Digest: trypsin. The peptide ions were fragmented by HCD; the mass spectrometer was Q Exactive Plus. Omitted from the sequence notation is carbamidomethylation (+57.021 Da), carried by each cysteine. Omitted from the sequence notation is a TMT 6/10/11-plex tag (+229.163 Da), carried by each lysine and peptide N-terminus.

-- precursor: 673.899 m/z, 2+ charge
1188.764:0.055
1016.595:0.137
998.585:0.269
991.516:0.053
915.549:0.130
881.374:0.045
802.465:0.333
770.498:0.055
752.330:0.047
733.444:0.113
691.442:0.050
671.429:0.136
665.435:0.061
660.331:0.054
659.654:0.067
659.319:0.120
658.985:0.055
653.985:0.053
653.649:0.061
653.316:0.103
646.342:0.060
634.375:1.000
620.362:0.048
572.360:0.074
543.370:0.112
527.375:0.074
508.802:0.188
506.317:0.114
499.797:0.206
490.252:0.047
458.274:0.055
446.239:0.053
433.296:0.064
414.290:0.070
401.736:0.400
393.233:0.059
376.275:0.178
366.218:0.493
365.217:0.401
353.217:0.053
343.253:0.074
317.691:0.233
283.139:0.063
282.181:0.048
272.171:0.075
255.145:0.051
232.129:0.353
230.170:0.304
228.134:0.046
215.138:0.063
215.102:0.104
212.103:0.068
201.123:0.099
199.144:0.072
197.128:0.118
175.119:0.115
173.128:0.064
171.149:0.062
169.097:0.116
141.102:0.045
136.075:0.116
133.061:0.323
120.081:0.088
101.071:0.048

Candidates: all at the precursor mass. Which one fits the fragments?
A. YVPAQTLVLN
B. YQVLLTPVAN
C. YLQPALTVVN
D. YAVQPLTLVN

The peptide is YLQPALTVVN (C). Matched b and y fragment ions: 2 for A, 4 for B, 8 for C and 3 for D.

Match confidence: 99%
Ions assigned:
- 133.061: y1 +N
- 232.129: y2 +V
- 393.233: b1 +Y
- 506.317: b2 +L
- 634.375: b3 +Q
- 802.465: b5 +PA
- 915.549: b6 +L
- 1016.595: b7 +T
- 215.102: y2-NH3
- 998.585: b7-H2O
- 282.181: internal-PAL
- 101.071: Q immonium
- 136.075: Y immonium
- 230.170: tag ion